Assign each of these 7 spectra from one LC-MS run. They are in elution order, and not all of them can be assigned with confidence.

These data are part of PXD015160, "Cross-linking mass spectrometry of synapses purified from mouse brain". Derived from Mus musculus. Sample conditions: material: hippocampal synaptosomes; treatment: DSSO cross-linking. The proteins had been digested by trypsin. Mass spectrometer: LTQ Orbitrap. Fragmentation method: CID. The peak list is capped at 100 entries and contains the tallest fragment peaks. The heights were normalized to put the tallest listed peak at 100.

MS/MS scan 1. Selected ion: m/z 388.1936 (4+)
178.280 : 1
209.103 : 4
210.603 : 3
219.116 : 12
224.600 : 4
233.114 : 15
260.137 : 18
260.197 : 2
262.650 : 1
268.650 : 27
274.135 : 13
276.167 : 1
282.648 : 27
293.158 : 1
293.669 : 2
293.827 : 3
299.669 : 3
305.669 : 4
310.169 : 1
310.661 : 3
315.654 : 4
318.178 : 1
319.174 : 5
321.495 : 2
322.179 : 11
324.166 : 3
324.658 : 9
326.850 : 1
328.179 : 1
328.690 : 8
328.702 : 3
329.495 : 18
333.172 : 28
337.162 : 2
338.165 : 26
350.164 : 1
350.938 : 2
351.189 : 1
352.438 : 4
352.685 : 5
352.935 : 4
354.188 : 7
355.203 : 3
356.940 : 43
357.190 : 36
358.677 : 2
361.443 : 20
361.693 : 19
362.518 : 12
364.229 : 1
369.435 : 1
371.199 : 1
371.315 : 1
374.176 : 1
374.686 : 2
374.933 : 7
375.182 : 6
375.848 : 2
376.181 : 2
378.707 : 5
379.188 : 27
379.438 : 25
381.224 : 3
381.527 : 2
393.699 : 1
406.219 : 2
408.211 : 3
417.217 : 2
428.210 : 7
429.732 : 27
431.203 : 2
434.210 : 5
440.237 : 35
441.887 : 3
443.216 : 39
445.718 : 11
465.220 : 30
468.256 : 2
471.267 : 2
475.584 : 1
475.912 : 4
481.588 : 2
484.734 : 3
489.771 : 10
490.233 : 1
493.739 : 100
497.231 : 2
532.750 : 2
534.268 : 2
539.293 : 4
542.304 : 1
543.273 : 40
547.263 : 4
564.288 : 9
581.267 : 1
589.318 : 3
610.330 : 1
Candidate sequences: no confident match

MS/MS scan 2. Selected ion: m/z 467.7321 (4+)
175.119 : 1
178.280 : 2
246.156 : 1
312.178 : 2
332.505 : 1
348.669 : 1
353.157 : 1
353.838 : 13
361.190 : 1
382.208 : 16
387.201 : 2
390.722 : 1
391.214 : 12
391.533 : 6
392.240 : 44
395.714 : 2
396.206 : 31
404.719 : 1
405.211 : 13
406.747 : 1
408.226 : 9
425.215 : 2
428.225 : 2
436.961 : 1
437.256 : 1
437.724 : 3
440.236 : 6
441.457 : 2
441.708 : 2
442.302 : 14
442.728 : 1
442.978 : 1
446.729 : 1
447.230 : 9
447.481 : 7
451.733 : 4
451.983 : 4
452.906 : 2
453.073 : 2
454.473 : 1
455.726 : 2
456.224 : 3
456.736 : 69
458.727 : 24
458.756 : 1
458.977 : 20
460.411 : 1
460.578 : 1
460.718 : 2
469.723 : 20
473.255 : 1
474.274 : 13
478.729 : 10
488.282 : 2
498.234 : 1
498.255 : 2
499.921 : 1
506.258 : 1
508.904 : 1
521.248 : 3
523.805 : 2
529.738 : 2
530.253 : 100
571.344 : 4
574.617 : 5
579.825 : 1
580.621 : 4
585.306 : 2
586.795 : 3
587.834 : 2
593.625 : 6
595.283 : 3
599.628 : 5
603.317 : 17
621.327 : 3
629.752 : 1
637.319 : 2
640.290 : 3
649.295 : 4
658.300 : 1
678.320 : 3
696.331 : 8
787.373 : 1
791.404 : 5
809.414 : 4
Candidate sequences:
#1 AGSHIQ(deam)TLM(ox)GSQSLQHR: 0.95
Calculated monoisotopic mass: 1866.9006 Da; Protein: Leucine-rich repeat-containing protein 7 (Lrrc7, Q80TE7); Location: 1326-1342; Protein's organism: Mus musculus
Explained peaks:
| m/z | ion |
|---|---|
| 175.119 | y1 |
| 312.178 | y2 |
| 348.669 | b7 2+ |
| 353.157 | b4 |
| 353.838 | y9 3+ |
| 391.533 | y10 3+ |
| 396.206 | b8-H2O 2+ |
| 405.211 | b8 2+ |
| 425.215 | y11 3+ |
| 428.225 | y7 2+ |
| 440.236 | y3 |
| 451.733 | precursor-CH4SO 4+ |
| 451.983 | precursor-CH4SO 4+ iso1 |
| 456.736 | y8 2+ |
| 469.723 | b9-H2O 2+ |
| 478.729 | b9 2+ |
| 498.234 | b10-H2O 2+ |
| 498.255 | y9-CH4SO 2+ |
| 521.248 | y9-H2O 2+ |
| 530.253 | y9 2+ |
| 580.621 | y15 3+ |
| 586.795 | y10 2+ |
| 595.283 | b6 |
| 599.628 | y16 3+ |
| 637.319 | y11 2+ |
| 649.295 | b13-H2O 2+ |
| 658.300 | b13 2+ |
| 678.320 | b7-H2O |
| 696.331 | b7 |
| 791.404 | b8-H2O |
| 809.414 | b8 |

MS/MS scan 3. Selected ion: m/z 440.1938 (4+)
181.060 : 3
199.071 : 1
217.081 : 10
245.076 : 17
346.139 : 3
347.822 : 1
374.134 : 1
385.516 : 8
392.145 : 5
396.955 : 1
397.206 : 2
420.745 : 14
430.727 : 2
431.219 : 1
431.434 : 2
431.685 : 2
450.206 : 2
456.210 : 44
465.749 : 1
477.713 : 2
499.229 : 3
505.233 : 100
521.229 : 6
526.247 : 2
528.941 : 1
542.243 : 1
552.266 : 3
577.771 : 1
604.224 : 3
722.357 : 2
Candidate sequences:
#1 DEFPDLSSHNNHM(ox)AK: 0.75
#2 DEFPDLSSH(ox)NNHMAK: 0.05
#3 DEFPDLSSHNNH(ox)MAK: 0.05
Same sequence; the site is what is uncertain.
Protein: Creatine kinase B-type (Ckb, Q04447); Location: 18-32; Protein's organism: Mus musculus
Explained peaks (first sequence):
| m/z | ion |
|---|---|
| 217.081 | a2 |
| 245.076 | b2 |
| 347.822 | y9 3+ |
| 374.134 | b3-H2O |
| 385.516 | y10 3+ |
| 392.145 | b3 |
| 456.210 | y12 3+ |
| 477.713 | y8 2+ |
| 505.233 | y13 3+ |
| 521.229 | y9 2+ |
| 577.771 | y10 2+ |
| 604.224 | b5 |

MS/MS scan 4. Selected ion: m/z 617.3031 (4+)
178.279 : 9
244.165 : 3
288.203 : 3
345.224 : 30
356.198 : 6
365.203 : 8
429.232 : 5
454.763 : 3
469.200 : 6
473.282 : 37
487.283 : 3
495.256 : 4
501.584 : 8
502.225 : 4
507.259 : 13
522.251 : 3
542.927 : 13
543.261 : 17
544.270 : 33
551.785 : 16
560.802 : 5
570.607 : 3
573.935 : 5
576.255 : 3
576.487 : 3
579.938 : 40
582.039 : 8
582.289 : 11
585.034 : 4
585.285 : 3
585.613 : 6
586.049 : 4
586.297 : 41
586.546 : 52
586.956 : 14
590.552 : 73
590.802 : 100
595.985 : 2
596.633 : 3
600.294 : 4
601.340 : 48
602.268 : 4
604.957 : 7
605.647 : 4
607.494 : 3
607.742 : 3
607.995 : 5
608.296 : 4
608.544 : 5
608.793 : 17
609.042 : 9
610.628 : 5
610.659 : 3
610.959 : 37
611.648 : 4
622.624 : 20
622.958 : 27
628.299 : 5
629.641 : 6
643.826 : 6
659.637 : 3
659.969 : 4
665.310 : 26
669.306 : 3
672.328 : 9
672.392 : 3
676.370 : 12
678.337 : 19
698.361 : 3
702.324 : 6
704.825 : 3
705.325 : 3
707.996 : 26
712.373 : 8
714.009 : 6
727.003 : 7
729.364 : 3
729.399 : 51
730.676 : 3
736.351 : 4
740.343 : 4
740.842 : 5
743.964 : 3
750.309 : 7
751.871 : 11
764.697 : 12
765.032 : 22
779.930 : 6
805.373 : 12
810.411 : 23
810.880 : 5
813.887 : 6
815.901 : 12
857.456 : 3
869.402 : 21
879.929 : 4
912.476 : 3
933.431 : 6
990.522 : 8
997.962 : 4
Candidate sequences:
#1 FLRPEDSTRP(ox)SC(cam)FQQQQGLR: 0.30
Explained peaks:
| m/z | ion |
|---|---|
| 288.203 | y2 |
| 345.224 | y3 |
| 365.203 | y6 2+ |
| 429.232 | y7 2+ |
| 473.282 | y4 |
| 551.785 | b9 2+ |
| 579.938 | b14 3+ |
| 601.340 | y5 |
| 622.624 | b15 3+ |
| 622.958 | b15 3+ iso1 |
| 665.310 | b16 3+ |
| 707.996 | b17 3+ |
| 712.373 | y6-NH3 |
| 727.003 | b18 3+ |
| 729.399 | y6 |
| 751.871 | y12-H2O 2+ |
| 764.697 | b19 3+ |
| 765.032 | b19 3+ iso1 |
| 805.373 | b13 2+ |
| 857.456 | y7 |
| 869.402 | b14 2+ |
| 933.431 | b15 2+ |

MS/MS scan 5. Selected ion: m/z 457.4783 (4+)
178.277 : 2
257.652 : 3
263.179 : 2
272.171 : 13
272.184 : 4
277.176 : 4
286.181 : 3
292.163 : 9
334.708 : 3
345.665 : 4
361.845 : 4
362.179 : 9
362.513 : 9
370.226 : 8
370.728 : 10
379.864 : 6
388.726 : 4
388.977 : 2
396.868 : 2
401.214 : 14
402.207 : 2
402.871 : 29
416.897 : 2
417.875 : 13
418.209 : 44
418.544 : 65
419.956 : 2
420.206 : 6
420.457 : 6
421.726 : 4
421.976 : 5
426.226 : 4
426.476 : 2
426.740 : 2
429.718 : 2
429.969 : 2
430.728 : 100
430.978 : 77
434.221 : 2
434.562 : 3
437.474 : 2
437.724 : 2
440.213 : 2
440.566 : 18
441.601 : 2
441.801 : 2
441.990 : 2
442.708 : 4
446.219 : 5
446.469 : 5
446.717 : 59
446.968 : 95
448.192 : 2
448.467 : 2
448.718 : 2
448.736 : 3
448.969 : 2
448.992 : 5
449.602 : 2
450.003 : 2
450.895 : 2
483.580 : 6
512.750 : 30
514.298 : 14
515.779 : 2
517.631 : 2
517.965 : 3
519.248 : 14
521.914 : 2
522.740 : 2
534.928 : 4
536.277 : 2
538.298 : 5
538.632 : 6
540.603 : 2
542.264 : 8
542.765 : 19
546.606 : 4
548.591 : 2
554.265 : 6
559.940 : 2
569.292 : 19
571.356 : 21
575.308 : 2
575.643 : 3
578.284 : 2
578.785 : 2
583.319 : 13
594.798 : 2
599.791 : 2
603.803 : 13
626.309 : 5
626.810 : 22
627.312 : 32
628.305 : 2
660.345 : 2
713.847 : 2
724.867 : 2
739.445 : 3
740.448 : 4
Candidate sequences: no confident match

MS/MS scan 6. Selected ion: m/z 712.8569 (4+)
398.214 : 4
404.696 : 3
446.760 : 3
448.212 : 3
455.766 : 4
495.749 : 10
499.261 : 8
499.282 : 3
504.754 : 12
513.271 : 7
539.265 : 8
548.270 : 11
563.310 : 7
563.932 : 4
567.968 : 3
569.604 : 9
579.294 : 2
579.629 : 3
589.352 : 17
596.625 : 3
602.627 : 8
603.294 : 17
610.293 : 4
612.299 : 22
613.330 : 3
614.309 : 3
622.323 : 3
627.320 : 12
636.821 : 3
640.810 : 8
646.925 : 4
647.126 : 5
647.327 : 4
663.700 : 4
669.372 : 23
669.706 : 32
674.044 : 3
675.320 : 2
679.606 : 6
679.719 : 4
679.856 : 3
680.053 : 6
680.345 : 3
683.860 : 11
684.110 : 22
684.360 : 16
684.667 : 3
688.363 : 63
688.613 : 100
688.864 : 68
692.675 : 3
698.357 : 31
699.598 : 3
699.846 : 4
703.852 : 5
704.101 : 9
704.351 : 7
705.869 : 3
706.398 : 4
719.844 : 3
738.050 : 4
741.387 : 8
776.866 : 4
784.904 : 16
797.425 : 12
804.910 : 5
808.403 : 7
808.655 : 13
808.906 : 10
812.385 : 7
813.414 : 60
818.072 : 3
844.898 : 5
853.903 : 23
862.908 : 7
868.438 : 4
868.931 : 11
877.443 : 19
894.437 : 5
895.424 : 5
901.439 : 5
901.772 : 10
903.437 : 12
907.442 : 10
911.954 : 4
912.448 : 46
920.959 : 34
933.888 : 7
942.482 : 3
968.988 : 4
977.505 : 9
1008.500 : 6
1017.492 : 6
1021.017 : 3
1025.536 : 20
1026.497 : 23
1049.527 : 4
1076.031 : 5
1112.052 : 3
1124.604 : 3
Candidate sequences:
#1 KWRS(ph)LGSLSQGSANATVLDVAQTGGHK: 0.95
Calculated monoisotopic mass: 2847.4029 Da; Protein: Rap guanine nucleotide exchange factor 2 (Rapgef2, Q8CHG7); Location: 927-953; Protein's organism: Mus musculus
Explained peaks:
| m/z | ion |
|---|---|
| 398.214 | y4 |
| 404.696 | b6 2+ |
| 448.212 | b7 2+ |
| 455.766 | b8-H3PO4 2+ |
| 495.749 | b8-H2O 2+ |
| 499.261 | y5 |
| 499.282 | b9-H3PO4 2+ |
| 504.754 | b8 2+ |
| 513.271 | y10 2+ |
| 539.265 | b9-H2O 2+ |
| 548.270 | b9 2+ |
| 563.310 | b10-H3PO4 2+ |
| 603.294 | b10-H2O 2+ |
| 610.293 | y6-NH3 |
| 612.299 | b10 2+ |
| 613.330 | y12 2+ |
| 614.309 | y19 3+ |
| 627.320 | y6 |
| 640.810 | b11 2+ |
| 675.320 | b12-H2O 2+ |
| 680.345 | y7-H2O |
| 684.667 | b19 3+ |
| 688.363 | precursor-H3PO4 4+ |
| 688.613 | precursor-H3PO4 4+ iso1 |
| 688.864 | precursor-H3PO4 4+ iso2 |
| 698.357 | y7 |
| 705.869 | y14 2+ |
| 719.844 | b13 2+ |
| 741.387 | y15 2+ |
| 776.866 | b14 2+ |
| 784.904 | y16 2+ |
| 797.425 | y8 |
| 812.385 | b15 2+ |
| 813.414 | y17 2+ |
| 853.903 | b16-H2O 2+ |
| 862.908 | b16 2+ |
| 868.438 | y18-H2O 2+ |
| 868.931 | y18-NH3 2+ |
| 877.443 | y18 2+ |
| 894.437 | y9-H2O |
| 895.424 | b7 |
| 901.439 | b26 3+ |
| 901.772 | b26 3+ iso1 |
| 903.437 | b17-H2O 2+ |
| 907.442 | y26 3+ |
| 911.954 | y19-H2O 2+ |
| 912.448 | y9 |
| 920.959 | y19 2+ |
| 968.988 | b18 2+ |
| 977.505 | y20 2+ |
| 1008.500 | b8 |
| 1017.492 | b19-H2O 2+ |
| 1021.017 | y21 2+ |
| 1025.536 | y10 |
| 1026.497 | b19 2+ |
| 1049.527 | y22 2+ |
| 1076.031 | b20 2+ |
| 1124.604 | y11 |

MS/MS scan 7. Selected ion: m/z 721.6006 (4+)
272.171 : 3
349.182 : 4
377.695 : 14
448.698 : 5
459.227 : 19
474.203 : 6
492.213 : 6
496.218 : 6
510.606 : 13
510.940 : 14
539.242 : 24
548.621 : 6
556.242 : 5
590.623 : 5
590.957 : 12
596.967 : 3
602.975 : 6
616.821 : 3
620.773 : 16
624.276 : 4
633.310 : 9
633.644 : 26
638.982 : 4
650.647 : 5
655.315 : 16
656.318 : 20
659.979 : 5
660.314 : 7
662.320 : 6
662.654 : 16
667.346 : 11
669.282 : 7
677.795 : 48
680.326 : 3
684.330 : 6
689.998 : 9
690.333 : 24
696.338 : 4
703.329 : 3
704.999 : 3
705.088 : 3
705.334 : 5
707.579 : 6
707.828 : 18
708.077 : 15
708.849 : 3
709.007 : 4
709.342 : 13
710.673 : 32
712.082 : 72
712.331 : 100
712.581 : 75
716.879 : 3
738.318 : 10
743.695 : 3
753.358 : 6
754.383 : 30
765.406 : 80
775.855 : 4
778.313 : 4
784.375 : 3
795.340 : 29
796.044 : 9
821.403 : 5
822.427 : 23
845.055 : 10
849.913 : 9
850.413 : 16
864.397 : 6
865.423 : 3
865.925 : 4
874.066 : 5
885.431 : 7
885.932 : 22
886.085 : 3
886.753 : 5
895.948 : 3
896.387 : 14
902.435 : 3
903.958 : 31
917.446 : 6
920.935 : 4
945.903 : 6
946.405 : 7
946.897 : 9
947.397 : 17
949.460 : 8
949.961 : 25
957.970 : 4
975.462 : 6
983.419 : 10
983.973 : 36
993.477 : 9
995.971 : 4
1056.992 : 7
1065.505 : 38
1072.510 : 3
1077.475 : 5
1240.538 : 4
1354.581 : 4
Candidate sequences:
#1 ARPSDQVYC(cam)YNPVTDSW(ox)STVRPLR: 0.25
#2 ARPSDQVYC(cam)YNPVTDSWSTVRP(ox)LR: 0.10
Same sequence; the site is what is uncertain.
Explained peaks (first sequence):
| m/z | ion |
|---|---|
| 377.695 | b7 2+ |
| 459.227 | b8 2+ |
| 510.606 | y13 3+ |
| 510.940 | y13 3+ iso1 |
| 539.242 | b9 2+ |
| 548.621 | y14 3+ |
| 602.975 | y15 3+ |
| 616.821 | y10 2+ |
| 620.773 | b10 2+ |
| 655.315 | b6 |
| 656.318 | y16 3+ |
| 667.346 | y11 2+ |
| 669.282 | b11-NH3 2+ |
| 677.795 | b11 2+ |
| 710.673 | y17 3+ |
| 716.879 | y12 2+ |
| 743.695 | y18 3+ |
| 754.383 | b7 |
| 765.406 | y13 2+ |
| 775.855 | b13 2+ |
| 822.427 | y14 2+ |
| 886.085 | y22 3+ |
| 903.958 | y15 2+ |
| 917.446 | b8 |
| 975.462 | y16-NH3 2+ |
| 983.973 | y16 2+ |
| 1056.992 | y17-NH3 2+ |
| 1065.505 | y17 2+ |
| 1077.475 | b9 |
| 1240.538 | b10 |
| 1354.581 | b11 |